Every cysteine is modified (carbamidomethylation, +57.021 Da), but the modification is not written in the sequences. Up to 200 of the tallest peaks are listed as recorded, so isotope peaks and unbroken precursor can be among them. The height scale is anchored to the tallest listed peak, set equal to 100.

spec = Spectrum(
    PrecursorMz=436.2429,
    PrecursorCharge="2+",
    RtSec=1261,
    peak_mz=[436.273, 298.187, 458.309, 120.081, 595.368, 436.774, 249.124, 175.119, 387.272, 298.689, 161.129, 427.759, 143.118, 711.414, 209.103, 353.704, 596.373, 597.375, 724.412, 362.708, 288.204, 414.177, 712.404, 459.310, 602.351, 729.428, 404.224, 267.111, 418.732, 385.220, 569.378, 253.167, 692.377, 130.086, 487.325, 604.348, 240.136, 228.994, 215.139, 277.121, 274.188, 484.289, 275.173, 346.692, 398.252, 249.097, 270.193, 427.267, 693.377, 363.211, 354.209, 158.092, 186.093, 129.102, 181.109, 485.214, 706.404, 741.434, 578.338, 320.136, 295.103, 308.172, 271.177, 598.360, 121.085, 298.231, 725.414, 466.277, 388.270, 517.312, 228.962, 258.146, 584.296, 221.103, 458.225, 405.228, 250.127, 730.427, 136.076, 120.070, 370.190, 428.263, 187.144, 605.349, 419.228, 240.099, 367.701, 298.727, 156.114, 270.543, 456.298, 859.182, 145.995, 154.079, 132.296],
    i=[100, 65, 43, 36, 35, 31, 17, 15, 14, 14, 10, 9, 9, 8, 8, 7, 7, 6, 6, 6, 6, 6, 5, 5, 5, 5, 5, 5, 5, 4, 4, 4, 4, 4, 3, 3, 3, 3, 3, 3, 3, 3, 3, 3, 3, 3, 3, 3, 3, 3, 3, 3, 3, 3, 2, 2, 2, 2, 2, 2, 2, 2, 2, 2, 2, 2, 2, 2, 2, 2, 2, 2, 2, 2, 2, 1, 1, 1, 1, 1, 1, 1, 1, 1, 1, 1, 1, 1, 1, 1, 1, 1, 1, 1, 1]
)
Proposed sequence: FEHAVIR, probability 99%
PTMs: none | Chemical formula: C40H62N12O10 | Precursor error: +0.1 ppm | Intensity explained: 52% | Bond coverage: 6 of 6 | Measured neutral mass: 870.471 Da
Fragment annotation: y5^2+ = 298.187, y4 = 458.309, F immonium = 120.081, y5 = 595.368, a2 = 249.124, y1 = 175.119, y3 = 387.272, y5^2+ iso1 = 298.689, HA internal = 209.103, y6-H2O^2+ = 353.704, y5 iso1 = 596.373, y6 = 724.412, y6^2+ = 362.708, y2 = 288.204, b3 = 414.177, y4 iso1 = 459.310, EH internal = 267.111, b2 = 277.121, EH-H2O internal = 249.097, y2-H2O = 270.193, y6^2+ iso1 = 363.211, y6-H2O^2+ iso1 = 354.209, y1-NH3 = 158.092, HA-CO internal = 181.109, b4 = 485.214, y6-H2O = 706.404, y5-NH3 = 578.338, HAV internal = 308.172, y2-NH3 = 271.177, F immonium iso1 = 121.085, y6 iso1 = 725.414, a2 iso1 = 250.127

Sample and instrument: Conditions of this sample: organism: Metallosphaera javensis; material: whole cells; treatment: none (host monoculture). Digest: trypsin. The instrument in this experiment was Orbitrap Exploris 480; ions were fragmented by HCD.